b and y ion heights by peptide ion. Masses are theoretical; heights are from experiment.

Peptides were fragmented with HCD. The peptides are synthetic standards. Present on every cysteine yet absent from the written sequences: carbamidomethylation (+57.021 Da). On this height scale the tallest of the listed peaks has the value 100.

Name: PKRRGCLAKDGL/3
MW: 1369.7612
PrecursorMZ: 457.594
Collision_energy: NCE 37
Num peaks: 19
132.1019 47 y1
189.1234 36 y2
226.1550 3 b2
269.6823 3 b4^2
298.1930 3 b5^2
304.1503 3 y3
378.2083 6 b6^2
382.2561 4 b3
432.2453 7 y4
434.7503 17 b7^2
470.2689 60 b8^2
495.2635 4 y9^2
503.2824 6 y5
534.3164 100 b9^2
573.3140 3 y10^2
591.8298 78 b10^2
620.3406 55 b11^2
755.4094 3 b6
939.5305 9 b8

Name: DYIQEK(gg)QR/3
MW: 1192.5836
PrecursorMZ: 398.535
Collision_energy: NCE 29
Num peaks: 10
175.1190 68 y1
273.1613 8 y3^2
279.0975 44 b2
303.1775 84 y2
392.1816 4 b3
401.7119 16 y5^2
458.2540 17 y6^2
545.3154 39 y3
674.3580 100 y4
802.4166 55 y5

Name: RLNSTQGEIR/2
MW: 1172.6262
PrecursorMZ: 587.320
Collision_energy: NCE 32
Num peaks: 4
175.1190 29 y1
288.2030 100 y2
886.4377 100 b8
999.5218 14 b9

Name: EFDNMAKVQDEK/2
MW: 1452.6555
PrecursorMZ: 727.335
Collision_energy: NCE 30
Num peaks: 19
147.1128 22 y1
276.1554 40 y2
277.1183 12 b2
391.1823 36 y3
392.1452 44 b3
474.7446 2 y8^2
519.2409 60 y4
531.7661 17 y9^2
589.2795 17 y10^2
618.3093 100 y5
662.8137 9 y11^2
746.4043 4 y6
817.4414 4 y7
836.3607 9 b7
935.4291 6 b8
948.4819 2 y8
1062.5248 45 y9
1177.5518 62 y10
1324.6201 2 y11

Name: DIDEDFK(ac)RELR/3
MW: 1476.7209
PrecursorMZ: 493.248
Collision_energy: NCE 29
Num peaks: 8
175.1190 2 y1
229.1183 5 b2
288.2030 2 y2
445.7640 10 y6^2
503.2774 6 y7^2
567.7988 19 y8^2
625.3122 100 y9^2
743.4523 1 y5

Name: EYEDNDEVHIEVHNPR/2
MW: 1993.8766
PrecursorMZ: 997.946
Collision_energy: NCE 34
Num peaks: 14
175.1190 21 y1
272.1717 58 y2
293.1132 25 b2
386.2146 36 y3
501.2674 12 y8^2
523.2736 47 y4
622.3420 49 y5
729.8578 7 y12^2
751.3846 95 y6
864.4686 60 y7
1001.5275 100 y8
1100.5959 29 y9
1131.4225 9 b9
1229.6385 9 y10

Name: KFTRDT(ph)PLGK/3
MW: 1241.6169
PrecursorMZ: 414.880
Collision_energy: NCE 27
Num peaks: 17
147.1128 19 y1
204.1343 45 y2
207.6392 2 y4^2
276.1707 3 b2
317.2183 9 y3
324.6768 7 b5^2
377.2183 17 b3
414.2711 75 y4
433.7102 1 y7^2
463.7102 2 b7^2
484.2341 32 y8^2
520.2523 13 b8^2
548.7630 11 b9^2
557.7682 100 y9^2
595.2851 1 y5
648.3464 1 b5
829.3604 2 b6

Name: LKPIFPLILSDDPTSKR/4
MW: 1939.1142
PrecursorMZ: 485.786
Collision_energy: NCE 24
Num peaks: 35
242.1863 7 b2
294.6768 19 y5^2
300.1994 1 b5^2
339.2391 1 b3
340.1770 6 y9^3
348.7258 25 b6^2
352.1903 7 y6^2
377.8717 4 y10^3
390.2459 1 y3
405.2678 12 b7^2
409.7038 7 y7^2
447.9173 32 y12^3
452.3231 3 b4
453.2198 56 y8^2
461.8098 10 b8^2
491.2936 2 y4
496.9401 2 y13^3
509.7618 100 y9^2
518.3519 1 b9^2
566.3038 73 y10^2
566.9857 24 y15^3
588.3464 10 y5
589.3415 3 b16^3
599.3915 11 b5
609.6840 2 y16^3
622.8459 15 y11^2
671.3723 21 y12^2
696.4443 3 b6
703.3734 3 y6
744.9065 6 y13^2
809.5284 24 b7
818.4003 3 y7
905.4323 7 y8
922.6124 7 b8
1018.5164 2 y9